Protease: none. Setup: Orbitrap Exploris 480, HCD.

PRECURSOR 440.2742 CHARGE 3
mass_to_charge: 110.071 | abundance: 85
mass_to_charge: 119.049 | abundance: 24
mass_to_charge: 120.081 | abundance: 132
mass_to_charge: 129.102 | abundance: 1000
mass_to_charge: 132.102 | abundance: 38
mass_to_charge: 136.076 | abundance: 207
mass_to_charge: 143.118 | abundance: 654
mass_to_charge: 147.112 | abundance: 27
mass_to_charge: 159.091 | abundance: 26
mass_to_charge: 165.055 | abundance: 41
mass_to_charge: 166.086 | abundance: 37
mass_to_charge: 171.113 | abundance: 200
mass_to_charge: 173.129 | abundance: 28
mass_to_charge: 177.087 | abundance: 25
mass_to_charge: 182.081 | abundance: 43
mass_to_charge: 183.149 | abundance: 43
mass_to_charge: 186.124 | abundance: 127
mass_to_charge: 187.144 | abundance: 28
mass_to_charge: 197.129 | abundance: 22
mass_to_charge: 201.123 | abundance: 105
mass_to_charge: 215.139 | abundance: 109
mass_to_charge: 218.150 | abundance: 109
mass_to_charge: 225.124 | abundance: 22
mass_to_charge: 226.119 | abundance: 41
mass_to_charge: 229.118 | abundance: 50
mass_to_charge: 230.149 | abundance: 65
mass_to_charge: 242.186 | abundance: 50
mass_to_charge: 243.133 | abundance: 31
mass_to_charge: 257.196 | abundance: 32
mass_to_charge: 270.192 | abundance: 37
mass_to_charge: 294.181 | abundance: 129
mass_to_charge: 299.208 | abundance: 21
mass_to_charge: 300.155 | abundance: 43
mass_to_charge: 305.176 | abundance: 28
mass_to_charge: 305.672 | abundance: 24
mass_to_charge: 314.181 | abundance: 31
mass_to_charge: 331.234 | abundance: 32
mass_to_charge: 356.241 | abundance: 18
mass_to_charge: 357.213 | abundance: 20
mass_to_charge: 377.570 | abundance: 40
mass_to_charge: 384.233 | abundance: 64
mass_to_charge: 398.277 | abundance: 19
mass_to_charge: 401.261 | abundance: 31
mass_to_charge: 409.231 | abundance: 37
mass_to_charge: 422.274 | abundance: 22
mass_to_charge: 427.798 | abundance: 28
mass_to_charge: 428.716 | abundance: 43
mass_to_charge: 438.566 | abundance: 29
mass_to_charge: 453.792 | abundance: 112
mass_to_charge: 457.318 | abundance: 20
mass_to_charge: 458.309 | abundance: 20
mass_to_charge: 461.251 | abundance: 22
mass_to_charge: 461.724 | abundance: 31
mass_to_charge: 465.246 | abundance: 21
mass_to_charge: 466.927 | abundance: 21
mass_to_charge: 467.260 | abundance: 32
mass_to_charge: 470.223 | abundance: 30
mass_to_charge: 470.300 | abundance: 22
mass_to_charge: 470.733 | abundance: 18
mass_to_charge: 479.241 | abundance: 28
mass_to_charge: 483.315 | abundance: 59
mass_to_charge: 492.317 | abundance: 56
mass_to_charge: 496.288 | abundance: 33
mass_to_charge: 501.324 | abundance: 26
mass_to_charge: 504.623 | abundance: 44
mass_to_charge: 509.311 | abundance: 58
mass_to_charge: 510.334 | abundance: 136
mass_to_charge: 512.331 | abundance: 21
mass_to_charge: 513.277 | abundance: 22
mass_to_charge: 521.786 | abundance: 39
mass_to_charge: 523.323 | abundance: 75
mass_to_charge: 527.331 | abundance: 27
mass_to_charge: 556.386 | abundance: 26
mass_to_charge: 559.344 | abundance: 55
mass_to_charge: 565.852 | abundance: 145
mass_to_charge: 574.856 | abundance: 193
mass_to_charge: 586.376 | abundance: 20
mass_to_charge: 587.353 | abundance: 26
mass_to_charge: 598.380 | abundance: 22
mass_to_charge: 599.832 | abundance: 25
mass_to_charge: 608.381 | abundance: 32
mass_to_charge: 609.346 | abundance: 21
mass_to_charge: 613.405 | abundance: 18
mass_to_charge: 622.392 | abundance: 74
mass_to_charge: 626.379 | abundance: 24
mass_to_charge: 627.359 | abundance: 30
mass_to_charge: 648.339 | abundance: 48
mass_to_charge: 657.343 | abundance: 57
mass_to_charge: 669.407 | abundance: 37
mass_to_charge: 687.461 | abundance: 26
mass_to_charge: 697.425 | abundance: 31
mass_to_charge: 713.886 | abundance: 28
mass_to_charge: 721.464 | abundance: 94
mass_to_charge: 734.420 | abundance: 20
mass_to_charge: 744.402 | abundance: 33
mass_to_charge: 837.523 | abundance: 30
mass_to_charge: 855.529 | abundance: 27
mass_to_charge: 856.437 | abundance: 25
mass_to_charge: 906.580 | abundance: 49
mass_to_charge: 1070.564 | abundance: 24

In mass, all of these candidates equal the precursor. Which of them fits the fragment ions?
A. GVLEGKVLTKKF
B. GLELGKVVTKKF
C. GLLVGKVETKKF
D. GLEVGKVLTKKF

Result: B, GLELGKVVTKKF. Compare the matched b and y ions: 4 for A, 13 for B, 6 for C and 8 for D.

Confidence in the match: very strong
Ion assignments: y1 (166.086), y2 (294.181), y3 (422.274), y4 (523.323), y5 (622.392), y6 (721.464), y8 (906.580), y8++ (453.792), y9++ (510.334), y10++ (574.856), b2 (171.113), b3 (300.155), b7 (697.425), y9-H2O++ (501.324), y10-H2O++ (565.852), a2 (143.118), LGK internal (299.208), LGKV internal (398.277), Imm-F (120.081)
Probably mixed in: RLNKDNDTLKDLLKA [z=4] - y2 (218.150), b2 (270.192), y3 (331.234), b3 (384.233), b4 (512.331), y5 (559.344), b5 (627.359), b9 (1070.564)